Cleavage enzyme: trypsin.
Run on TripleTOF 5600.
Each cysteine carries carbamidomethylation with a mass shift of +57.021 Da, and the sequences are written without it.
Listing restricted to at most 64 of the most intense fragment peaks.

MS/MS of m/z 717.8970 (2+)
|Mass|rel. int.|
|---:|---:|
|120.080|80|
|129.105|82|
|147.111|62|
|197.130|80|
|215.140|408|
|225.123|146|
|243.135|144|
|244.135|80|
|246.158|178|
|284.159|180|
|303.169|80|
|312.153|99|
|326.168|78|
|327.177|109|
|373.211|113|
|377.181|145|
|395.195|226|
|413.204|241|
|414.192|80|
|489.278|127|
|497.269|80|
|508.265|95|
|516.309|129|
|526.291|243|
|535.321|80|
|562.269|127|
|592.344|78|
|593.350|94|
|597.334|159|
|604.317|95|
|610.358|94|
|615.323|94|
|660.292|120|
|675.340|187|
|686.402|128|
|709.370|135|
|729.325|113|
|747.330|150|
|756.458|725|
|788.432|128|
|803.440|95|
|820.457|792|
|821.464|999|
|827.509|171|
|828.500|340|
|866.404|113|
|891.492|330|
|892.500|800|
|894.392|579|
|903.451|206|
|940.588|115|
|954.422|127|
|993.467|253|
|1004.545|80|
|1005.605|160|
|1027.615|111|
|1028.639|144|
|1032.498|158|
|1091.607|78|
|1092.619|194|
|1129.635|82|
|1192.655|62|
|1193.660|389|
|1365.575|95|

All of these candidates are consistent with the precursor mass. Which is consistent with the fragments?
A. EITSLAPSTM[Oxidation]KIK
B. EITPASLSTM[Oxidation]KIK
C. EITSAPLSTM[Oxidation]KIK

Candidate A.

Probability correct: 0.99
Annotated peaks: 147.11 [y1] | 215.14 [a2] | 225.12 [b2-H2O] | 243.14 [b2] | 326.17 [b3-H2O] | 377.18 [int(TM[Oxidation]K)] | 413.20 [b4-H2O] | 526.29 [b5-H2O] | 535.32 [y4] | 597.33 [b6-H2O] | 615.32 [b6] | 709.37 [precursor-NH3++] | 756.46 [y7-CH4SO] | 803.44 [y7-NH3] | 820.46 [y7] | 891.49 [y8] | 1027.62 [y10-CH4SO] | 1091.61 [y10] | 1192.66 [y11]